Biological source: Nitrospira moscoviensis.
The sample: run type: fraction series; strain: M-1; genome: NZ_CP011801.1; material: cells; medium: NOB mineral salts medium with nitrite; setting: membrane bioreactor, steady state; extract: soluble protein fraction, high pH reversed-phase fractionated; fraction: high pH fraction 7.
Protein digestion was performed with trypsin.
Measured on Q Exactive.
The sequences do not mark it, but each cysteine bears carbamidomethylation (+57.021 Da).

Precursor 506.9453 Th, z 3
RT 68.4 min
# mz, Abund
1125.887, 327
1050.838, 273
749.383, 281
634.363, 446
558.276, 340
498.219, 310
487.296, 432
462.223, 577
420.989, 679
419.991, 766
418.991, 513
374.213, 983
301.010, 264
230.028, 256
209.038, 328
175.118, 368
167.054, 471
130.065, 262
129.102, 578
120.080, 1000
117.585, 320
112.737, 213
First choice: VTKNDVLDFIAQR
Conf.: 90%
Modified residues: none
Chemical formula: C67H111N19O21
Matched intensity: 35%
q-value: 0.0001
Source protein: Dihydrolipoamide acetyltransferase component of pyruvate dehydrogenase complex (NITMOv2_0058, A0A0K2G6E4)
Position in protein: 157-169
Taxon: Nitrospira moscoviensis
Stretches of unproven order: V1-L7, A11-Q12
Fragment assignments: 120.080 is imm(F), 374.213 is y3, 634.363 is y5, 487.296 is y4, 175.118 is y1, 749.383 is y6